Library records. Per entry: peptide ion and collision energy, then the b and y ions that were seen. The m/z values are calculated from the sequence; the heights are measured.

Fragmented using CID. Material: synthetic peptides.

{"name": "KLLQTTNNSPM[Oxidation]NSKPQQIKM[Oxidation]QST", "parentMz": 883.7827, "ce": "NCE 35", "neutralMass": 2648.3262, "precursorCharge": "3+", "ions": [[1445.705, 7, "b13"], [1358.673, 4, "b12"], [1261.123, 22, "y22(2+)"], [1244.630, 7, "b11"], [1204.635, 37, "y10"], [1158.096, 11, "b20(2+)"], [1148.039, 19, "y20(2+)"], [1084.010, 56, "y19(2+)"], [1076.541, 100, "y9"], [1033.486, 19, "y18(2+)"], [1020.531, 48, "b18(2+)"], [1000.542, 41, "b9"], [982.962, 11, "y17(2+)"], [963.989, 15, "b17(2+)"], [925.940, 7, "y16(2+)"], [913.510, 15, "b8"], [899.959, 4, "b16(2+)"], [868.919, 7, "y15(2+)"], [851.429, 22, "y7"], [835.930, 44, "b15(2+)"], [825.403, 30, "y14(2+)"], [799.467, 11, "b7"], [787.404, 19, "b14(2+)"], [723.371, 26, "y6"], [685.424, 7, "b6"], [610.286, 22, "y5"], [602.821, 4, "y10(2+)"], [584.377, 7, "b5"], [538.774, 7, "y9(2+)"], [483.329, 7, "b4"], [482.192, 7, "y4"], [355.270, 7, "b3"]]}

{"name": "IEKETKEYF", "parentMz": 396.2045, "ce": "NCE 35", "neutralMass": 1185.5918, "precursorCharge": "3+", "ions": [[816.377, 4, "y6"], [729.414, 1, "b6"], [687.335, 4, "y5"], [601.319, 2, "b5"], [586.287, 4, "y4"], [537.261, 100, "y8(2+)"], [511.264, 48, "b8(2+)"], [500.271, 1, "b4"], [472.740, 32, "y7(2+)"], [429.732, 5, "b7(2+)"], [365.211, 2, "b6(2+)"], [329.150, 5, "y2"], [250.639, 2, "b4(2+)"], [243.134, 16, "b2"], [166.086, 38, "y1"]]}

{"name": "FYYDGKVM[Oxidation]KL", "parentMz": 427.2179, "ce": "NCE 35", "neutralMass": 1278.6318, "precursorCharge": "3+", "ions": [[589.229, 7, "b4"], [566.789, 22, "y9(2+)"], [506.301, 2, "y4"], [485.257, 100, "y8(2+)"], [403.726, 7, "y7(2+)"], [346.212, 27, "y6(2+)"], [311.139, 18, "b2"], [132.102, 1, "y1"]]}

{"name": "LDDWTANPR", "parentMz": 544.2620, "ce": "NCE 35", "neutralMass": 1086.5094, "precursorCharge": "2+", "ions": [[974.433, 7, "y8"], [913.405, 1, "b8"], [859.406, 61, "y7"], [816.352, 35, "b7"], [744.379, 34, "y6"], [702.309, 22, "b6"], [631.272, 23, "b5"], [558.299, 100, "y5"], [530.225, 33, "b4"], [487.720, 3, "y8(2+)"], [457.252, 73, "y4"], [430.206, 11, "y7(2+)"], [386.215, 50, "y3"], [344.145, 25, "b3"], [272.172, 70, "y2"], [229.118, 17, "b2"], [175.119, 5, "y1"]]}

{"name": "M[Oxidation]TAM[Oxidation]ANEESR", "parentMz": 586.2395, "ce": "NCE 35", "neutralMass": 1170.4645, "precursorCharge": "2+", "ions": [[1024.436, 11, "y9"], [997.360, 2, "b9"], [923.389, 62, "y8"], [910.328, 9, "b8"], [852.352, 100, "y7"], [781.286, 7, "b7"], [705.316, 67, "y6"], [652.243, 8, "b6"], [634.279, 48, "y5"], [538.200, 20, "b5"], [520.236, 56, "y4"], [512.722, 10, "y9(2+)"], [467.163, 23, "b4"], [462.198, 15, "y8(2+)"], [426.679, 9, "y7(2+)"], [391.194, 19, "y3"], [320.127, 19, "b3"], [262.151, 30, "y2"], [249.090, 53, "b2"], [175.119, 2, "y1"]]}

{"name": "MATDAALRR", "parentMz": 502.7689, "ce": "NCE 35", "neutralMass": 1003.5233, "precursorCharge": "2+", "ions": [[830.419, 19, "b8"], [802.453, 3, "y7"], [701.405, 1, "y6"], [586.378, 11, "y5"], [561.234, 1, "b6"], [515.341, 3, "y4"], [490.197, 3, "b5"], [444.304, 5, "y3"], [437.249, 8, "y8(2+)"], [419.159, 8, "b4"], [415.713, 2, "b8(2+)"], [401.730, 10, "y7(2+)"], [351.206, 5, "y6(2+)"], [331.220, 2, "y2"], [304.133, 3, "b3"], [293.693, 100, "y5(2+)"], [258.174, 2, "y4(2+)"], [203.085, 5, "b2"], [175.119, 17, "y1"]]}

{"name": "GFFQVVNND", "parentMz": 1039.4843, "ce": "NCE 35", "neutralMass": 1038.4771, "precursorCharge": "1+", "ions": [[906.447, 49, "b8"], [835.394, 20, "y7"], [792.404, 33, "b7"], [688.326, 9, "y6"], [678.361, 100, "b6"], [579.293, 54, "b5"], [560.267, 10, "y5"], [480.224, 7, "b4"], [461.199, 4, "y4"]]}

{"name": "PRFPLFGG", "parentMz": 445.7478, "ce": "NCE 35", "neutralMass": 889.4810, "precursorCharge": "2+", "ions": [[793.436, 1, "y7"], [758.435, 62, "b6"], [637.334, 18, "y6"], [611.366, 86, "b5"], [498.282, 2, "b4"], [490.266, 8, "y5"], [408.232, 81, "b7(2+)"], [401.230, 13, "b3"], [393.213, 3, "y4"], [379.721, 100, "b6(2+)"], [306.187, 6, "b5(2+)"], [280.129, 43, "y3"], [254.161, 16, "b2"], [133.061, 11, "y2"]]}